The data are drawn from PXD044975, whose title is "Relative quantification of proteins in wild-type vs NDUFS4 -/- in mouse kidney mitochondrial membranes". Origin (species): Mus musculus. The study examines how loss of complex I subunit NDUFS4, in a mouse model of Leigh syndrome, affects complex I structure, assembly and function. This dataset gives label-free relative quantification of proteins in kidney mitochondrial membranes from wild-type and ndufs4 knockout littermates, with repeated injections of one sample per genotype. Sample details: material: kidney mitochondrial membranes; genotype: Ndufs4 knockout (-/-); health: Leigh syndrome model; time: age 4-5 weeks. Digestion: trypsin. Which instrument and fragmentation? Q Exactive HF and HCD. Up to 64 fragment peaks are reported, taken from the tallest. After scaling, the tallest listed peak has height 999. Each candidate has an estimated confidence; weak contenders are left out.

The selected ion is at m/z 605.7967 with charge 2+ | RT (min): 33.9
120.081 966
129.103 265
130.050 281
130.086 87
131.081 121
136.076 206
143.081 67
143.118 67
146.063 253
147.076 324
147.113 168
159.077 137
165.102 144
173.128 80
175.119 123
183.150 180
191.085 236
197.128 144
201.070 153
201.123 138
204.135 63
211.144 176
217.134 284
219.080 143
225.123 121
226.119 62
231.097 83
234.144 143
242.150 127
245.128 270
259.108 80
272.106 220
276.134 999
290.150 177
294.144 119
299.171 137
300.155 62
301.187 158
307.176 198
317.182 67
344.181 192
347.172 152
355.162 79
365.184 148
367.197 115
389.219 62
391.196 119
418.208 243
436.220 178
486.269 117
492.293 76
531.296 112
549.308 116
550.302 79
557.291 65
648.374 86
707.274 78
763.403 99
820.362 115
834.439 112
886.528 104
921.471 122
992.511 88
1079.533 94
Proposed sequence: MSASADVLAMSK
Match probability: 99%
Modifications: none
Calculated monoisotopic mass: 1209.5733 Da
Intensity explained: 28%
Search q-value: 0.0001
Precursor neutral mass: 1209.579 Da
Peptide ends: one end was not made by the enzyme
Peak labels:
129.103 → y1-H2O+
130.086 → y1-NH3+
147.113 → y1+
191.085 → a2+
201.070 → b2-H2O+
219.080 → b2+
234.144 → y2+
272.106 → b3-H2O+
347.172 → y3-H2O+
365.184 → y3+
418.208 → y4-H2O+
436.220 → y4+
531.296 → y5-H2O+
549.308 → y5+
648.374 → y6+
763.403 → y7+
834.439 → y8+
921.471 → y9+
992.511 → y10+
1079.533 → y11+